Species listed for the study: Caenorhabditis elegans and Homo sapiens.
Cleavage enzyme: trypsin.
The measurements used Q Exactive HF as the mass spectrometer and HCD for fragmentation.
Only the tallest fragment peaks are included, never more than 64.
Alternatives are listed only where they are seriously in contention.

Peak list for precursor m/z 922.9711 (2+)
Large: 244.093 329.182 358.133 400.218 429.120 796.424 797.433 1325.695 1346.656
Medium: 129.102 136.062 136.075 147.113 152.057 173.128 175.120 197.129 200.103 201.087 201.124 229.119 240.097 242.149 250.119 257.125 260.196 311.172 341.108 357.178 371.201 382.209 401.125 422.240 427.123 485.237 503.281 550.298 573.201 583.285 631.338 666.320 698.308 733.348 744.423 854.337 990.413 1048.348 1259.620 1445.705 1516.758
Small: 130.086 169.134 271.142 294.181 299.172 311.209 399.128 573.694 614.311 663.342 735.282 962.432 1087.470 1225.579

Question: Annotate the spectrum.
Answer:
- y12, 1346.656
- b4, 400.218
- b3, 329.182
- y1, 147.113
- a2, 173.128
- b2, 201.124
- y11, 1259.620
- internal QDL, 357.178
- y5, 631.338
- y6, 744.423
- y1-H2O, 129.102
- y14, 1516.758
- y4, 503.281
- internal NEQL, 485.237
- b4-H2O, 382.209
- b3-H2O, 311.172
- y2, 260.196
- y1-NH3, 130.086
- internal QAV, 299.172
- y5-NH3, 614.311

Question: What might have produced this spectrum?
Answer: SLQAVSGSNEQLQQDLK, probability 0.99

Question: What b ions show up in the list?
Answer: b2, b3 and b4.